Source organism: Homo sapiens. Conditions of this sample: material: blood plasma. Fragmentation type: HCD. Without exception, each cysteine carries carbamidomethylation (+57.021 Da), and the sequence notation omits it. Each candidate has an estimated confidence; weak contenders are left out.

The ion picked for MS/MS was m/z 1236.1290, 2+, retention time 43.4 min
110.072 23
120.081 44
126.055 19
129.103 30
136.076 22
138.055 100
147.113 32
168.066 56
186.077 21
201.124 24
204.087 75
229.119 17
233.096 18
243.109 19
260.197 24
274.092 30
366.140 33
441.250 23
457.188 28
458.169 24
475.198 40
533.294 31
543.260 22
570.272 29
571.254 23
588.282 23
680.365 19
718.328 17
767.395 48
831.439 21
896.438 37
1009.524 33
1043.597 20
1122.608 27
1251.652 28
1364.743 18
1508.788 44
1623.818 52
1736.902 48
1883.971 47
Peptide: TMGNALFLDGSLELLESFSADIK, very strong, 99%
Mods: none
Elemental formula: C110H175N25O37S
Calculated mass: 2470.2301 Da
Precursor mass error: +5.4 ppm
Intensity explained: 64%
Backbone bonds with an ion: 16 of 22
Protein match: Corticosteroid-binding globulin (SERPINA6, P08185)
Protein positions: 126-148
Species: Homo sapiens
Neutral mass: 2470.243 Da
Order not fixed by the main ion series: T1-M2, G3-A5, G10-S11, S19-D21
What each peak is:
110.072 23 ?
120.081 44 Imm-F
126.055 19 ?
129.103 30 y1-18
136.076 22 ?
138.055 100 ?
147.113 32 y1
168.066 56 ?
186.077 21 ?
201.124 24 internal SL
204.087 75 ?
229.119 17 internal LD
233.096 18 b2
243.109 19 internal GNA
260.197 24 y2
274.092 30 ?
366.140 33 ?
441.250 23 ?
457.188 28 b5-18
458.169 24 b5-17
475.198 40 b5
533.294 31 y5
543.260 22 ?
570.272 29 b6-18
571.254 23 b6-17
588.282 23 b6
680.365 19 y6
718.328 17 b7-17
767.395 48 y7
831.439 21 ?
896.438 37 y8
1009.524 33 y9
1043.597 20 ?
1122.608 27 y10
1251.652 28 y11
1364.743 18 y12
1508.788 44 y14
1623.818 52 y15
1736.902 48 y16
1883.971 47 y17